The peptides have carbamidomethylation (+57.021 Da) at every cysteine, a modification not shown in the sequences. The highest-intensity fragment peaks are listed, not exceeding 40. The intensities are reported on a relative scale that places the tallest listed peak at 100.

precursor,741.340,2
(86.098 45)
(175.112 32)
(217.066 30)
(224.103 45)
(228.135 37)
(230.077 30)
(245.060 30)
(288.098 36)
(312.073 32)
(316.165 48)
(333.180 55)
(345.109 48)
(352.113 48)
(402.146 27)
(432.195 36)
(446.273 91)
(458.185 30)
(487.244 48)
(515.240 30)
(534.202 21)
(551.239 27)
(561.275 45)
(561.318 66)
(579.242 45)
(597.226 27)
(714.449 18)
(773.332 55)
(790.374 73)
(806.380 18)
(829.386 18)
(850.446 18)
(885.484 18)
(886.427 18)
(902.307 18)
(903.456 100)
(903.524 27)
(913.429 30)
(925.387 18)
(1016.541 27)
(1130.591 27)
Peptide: M[+15.9949]GM[+15.9949]NIINDDITGR
P(correct): 90%
Could also be: none in contention
Mods: oxidation on M1 and oxidation on M3
Calculated monoisotopic mass: 1480.6650 Da
Explained intensity: 33%
Backbone bonds with an ion: 5 of 12
Species: Escherichia coli
Observed mass: 1480.665 Da
Order not shown by the fragments: M1-M3, N7-D9, I10-R13
Interpreted peaks: 86.098 = Imm-L/I; 316.165 = y3-NH3; 402.146 = b4-CH4SO; 432.195 = int(GM[+15.9949]NI); 446.273 = y4; 790.374 = y7; 886.427 = y8-NH3; 903.456 = y8; 1016.541 = y9; 1130.591 = y10

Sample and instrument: The material is from Escherichia coli. Sample conditions: extract: phosphopeptide enrichment. Proteolysis: trypsin. The mass spectrometer used for acquisition was TripleTOF 5600.